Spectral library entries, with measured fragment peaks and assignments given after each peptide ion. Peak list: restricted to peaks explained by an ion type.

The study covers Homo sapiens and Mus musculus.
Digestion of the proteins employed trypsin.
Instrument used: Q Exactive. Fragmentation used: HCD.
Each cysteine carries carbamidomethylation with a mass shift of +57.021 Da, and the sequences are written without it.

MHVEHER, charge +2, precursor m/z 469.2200
{102.055, 10} = imm(E), {104.053, 10} = imm(M), {110.071, 51} = imm(H), {158.093, 13} = y1-NH3, {175.119, 74} = y1
{201.123, 11} = internal-VE-CO, {209.139, 11} = internal-HV-CO, {229.120, 10} = internal-VE, {237.135, 11} = internal-HV, {241.111, 20} = a2
{267.110, 11} = internal-EH, {269.106, 95} = b2, {304.163, 12} = y2, {368.176, 16} = b3, {403.699, 73} = y6²⁺
{441.220, 24} = y3, {460.708, 10} = prec-NH3²⁺, {570.263, 45} = y4, {669.332, 100} = y5, {806.387, 22} = y6
Certainty: firm, 99%

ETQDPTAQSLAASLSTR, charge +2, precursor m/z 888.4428
{101.071, 28} = imm(Q), {171.113, 13} = internal-PT-CO, {175.119, 20} = y1, {199.108, 18} = internal-PT, {213.087, 24} = b2-H2O
{216.098, 10} = internal-QS, {230.114, 11} = internal-TQ, {244.093, 44} = internal-QD, {252.134, 10} = internal-PTA-H2O, {270.146, 10} = internal-PTA
{341.146, 43} = b3-H2O, {345.140, 12} = internal-TQD, {363.199, 31} = y3, {398.204, 24} = internal-PTAQ, {456.172, 39} = b4-H2O
{474.182, 12} = b4, {476.283, 15} = y4, {563.315, 39} = y5, {634.352, 43} = y6, {651.855, 50} = y13²⁺
{705.390, 56} = y7, {743.321, 10} = b7, {764.391, 10} = y15-H2O²⁺, {818.475, 26} = y8, {905.507, 70} = y9
{1033.565, 65} = y10, {1104.604, 39} = y11, {1205.645, 16} = y12, {1302.702, 100} = y13, {1417.728, 26} = y14
Certainty: firm, 99%